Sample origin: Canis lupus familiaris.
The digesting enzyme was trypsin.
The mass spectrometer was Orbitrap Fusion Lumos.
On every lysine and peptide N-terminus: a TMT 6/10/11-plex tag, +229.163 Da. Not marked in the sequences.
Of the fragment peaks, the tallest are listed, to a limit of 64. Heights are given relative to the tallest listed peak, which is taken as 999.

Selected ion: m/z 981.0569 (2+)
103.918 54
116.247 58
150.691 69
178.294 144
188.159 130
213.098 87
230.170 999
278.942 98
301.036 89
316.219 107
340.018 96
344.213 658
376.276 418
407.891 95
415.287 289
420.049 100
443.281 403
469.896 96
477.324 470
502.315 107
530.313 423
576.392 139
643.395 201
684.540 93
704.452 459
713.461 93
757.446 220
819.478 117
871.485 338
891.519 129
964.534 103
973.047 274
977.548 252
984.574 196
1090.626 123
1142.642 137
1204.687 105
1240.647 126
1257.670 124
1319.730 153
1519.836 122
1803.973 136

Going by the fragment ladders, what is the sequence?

The precursor appears at m/z 981.0569 with charge 2+; its neutral mass is 1960.099 Da.

y ladder, read from the C-terminal end, beginning with water plus a proton (19.018):
y1 376.276: +357.258 = K(+229.16)
y2 477.324: +101.048 = T
y3 576.392: +99.068 = V
y4 704.452: +128.060 = Q
y5 819.478: +115.026 = D
y7 977.548: +158.070 = possibly A + S, or G + T
y8 1090.626: +113.078 = L/I
y9 1204.687: +114.061 = N
Interval from the last y ion to the full peptide (MH+): 756.42 = a gap, not read here

The b ions, taken from the N-terminus, build up from a proton (1.007):
b1 344.213: +343.206 = N with the terminal +229.16
b2 443.281: +99.068 = V
b3 530.313: +87.032 = S
b4 643.395: +113.082 = L/I
b5 757.446: +114.051 = N
b6 871.485: +114.039 = N
b7 984.574: +113.089 = L/I
b9 1142.642: +158.068 = possibly A + S, or G + T
b10 1257.670: +115.028 = D

Partial sequence: NVSLNNL[158.068]DQVTK. L is written for L/I.

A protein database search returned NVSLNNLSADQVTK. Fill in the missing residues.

158.068: SA, 158.069 by calculation
Calculated mass 1960.099 Da; observed 1960.099 Da.

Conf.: 0.99
Annotated peaks: 376.276 is y1 | 477.324 is y2 | 576.392 is y3 | 704.452 is y4 | 819.478 is y5 | 977.548 is y7 | 1090.626 is y8 | 1204.687 is y9 | 344.213 is b1 | 443.281 is b2 | 530.313 is b3 | 643.395 is b4 | 757.446 is b5 | 871.485 is b6 | 984.574 is b7 | 1142.642 is b9 | 1257.670 is b10 | 1240.647 is b10-NH3 | 316.219 is a1 | 415.287 is a2 | 502.315 is a3 | 230.170 is whole tag